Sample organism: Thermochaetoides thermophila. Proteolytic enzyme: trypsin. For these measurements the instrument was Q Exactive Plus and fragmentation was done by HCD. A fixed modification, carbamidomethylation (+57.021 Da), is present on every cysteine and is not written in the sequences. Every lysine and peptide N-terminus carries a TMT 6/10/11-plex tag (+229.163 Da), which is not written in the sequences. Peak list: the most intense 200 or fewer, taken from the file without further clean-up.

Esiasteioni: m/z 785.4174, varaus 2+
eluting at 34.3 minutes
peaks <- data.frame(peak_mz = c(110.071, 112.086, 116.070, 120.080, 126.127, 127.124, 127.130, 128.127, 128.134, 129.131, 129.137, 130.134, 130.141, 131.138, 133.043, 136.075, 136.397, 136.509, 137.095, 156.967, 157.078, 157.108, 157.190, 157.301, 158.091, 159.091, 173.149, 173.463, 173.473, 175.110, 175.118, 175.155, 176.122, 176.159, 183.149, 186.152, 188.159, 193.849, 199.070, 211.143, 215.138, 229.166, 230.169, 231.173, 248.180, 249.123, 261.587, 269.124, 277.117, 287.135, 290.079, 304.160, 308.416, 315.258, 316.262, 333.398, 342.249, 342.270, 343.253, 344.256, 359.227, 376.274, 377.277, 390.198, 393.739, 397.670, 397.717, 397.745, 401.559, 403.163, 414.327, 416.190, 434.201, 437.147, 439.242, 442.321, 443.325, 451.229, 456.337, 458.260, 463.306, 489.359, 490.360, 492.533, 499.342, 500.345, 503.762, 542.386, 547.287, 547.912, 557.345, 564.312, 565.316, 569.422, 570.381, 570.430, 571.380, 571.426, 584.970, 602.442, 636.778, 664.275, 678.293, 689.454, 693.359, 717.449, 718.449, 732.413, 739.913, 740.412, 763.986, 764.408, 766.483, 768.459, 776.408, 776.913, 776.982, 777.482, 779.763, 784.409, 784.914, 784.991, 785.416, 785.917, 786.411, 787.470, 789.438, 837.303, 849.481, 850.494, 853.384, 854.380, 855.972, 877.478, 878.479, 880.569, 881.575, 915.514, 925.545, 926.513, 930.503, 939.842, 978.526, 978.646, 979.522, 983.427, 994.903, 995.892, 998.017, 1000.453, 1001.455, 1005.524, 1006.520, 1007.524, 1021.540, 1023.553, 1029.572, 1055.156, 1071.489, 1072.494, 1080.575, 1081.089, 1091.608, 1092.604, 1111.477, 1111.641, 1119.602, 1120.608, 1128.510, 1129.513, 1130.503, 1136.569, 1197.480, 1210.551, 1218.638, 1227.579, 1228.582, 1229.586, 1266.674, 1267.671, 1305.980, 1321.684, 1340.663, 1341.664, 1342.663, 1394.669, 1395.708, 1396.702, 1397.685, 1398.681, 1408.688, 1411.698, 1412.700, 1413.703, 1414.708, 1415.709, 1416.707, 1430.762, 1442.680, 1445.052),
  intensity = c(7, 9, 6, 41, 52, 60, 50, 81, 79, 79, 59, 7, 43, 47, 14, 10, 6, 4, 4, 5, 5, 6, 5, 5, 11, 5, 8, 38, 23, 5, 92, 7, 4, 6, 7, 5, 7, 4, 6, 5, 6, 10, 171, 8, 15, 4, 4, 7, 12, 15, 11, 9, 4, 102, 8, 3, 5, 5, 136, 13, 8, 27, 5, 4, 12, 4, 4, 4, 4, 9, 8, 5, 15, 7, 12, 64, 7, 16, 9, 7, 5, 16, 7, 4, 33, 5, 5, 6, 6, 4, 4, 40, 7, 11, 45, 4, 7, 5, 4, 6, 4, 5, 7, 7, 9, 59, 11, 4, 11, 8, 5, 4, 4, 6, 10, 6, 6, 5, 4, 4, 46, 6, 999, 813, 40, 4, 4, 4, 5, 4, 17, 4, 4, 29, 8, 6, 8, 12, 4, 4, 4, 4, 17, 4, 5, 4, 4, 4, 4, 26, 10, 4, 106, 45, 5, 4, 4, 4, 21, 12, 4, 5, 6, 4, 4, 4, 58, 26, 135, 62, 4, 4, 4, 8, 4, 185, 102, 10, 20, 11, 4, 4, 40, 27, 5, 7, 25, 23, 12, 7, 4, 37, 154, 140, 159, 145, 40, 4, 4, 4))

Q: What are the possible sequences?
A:
1) IVGAFCELFER (confidence 99%)

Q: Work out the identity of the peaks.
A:
ion	m/z
R-NH3 immonium	112.086
F immonium	120.080
tag reporter	126.127
tag reporter	127.124
tag reporter	127.130
tag reporter	128.127
tag reporter	128.134
tag reporter	129.131
tag reporter	129.137
tag reporter	130.134
tag reporter	130.141
tag reporter	131.138
C(cam) immonium	133.043
y1-H2O	157.108
y1-NH3	158.091
y1	175.118
y1 isotope	176.122
cleaved tag	230.169
cleaved tag isotope	231.173
internal FE-CO	249.123
internal FE	277.117
y2-NH3	287.135
internal CE	290.079
y2	304.160
a1	315.258
a1 isotope	316.262
b1	343.253
b1 isotope	344.256
internal ELF	390.198
internal CEL	403.163
a2	414.327
y3-NH3	434.201
internal FCE	437.147
b2	442.321
b2 isotope	443.325
y3	451.229
b3	499.342
b3 isotope	500.345
a4	542.386
y4-NH3	547.287
y4	564.312
y4 isotope	565.316
b4	570.381
b4 isotope	571.380
a5	689.454
y5	693.359
b5	717.449
b5 isotope	718.449
precursor-H2O++	776.408
precursor-H2O++ isotope	776.913
precursor++	785.416
precursor++ isotope	785.917
a6	849.481
y6	853.384
y6 isotope	854.380
b6	877.478
b6 isotope	878.479
a7	978.526
a7 isotope	979.522
y7-NH3	983.427
y7	1000.453
y7 isotope	1001.455
b7	1006.520
b7 isotope	1007.524
y8	1071.489
y8 isotope	1072.494
a8	1091.608
a8 isotope	1092.604
y9-NH3	1111.477
b8	1119.602
b8 isotope	1120.608
y9	1128.510
y9 isotope	1129.513
y10-NH3	1210.551
y10	1227.579
y10 isotope	1228.582
y10 2nd isotope	1229.586
b9	1266.674
b9 isotope	1267.671
b10	1395.708
b10 isotope	1396.702

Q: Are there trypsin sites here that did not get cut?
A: No missed sites.

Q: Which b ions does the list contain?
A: b1, b2, b3, b4, b5, b6, b7, b8, b9 and b10.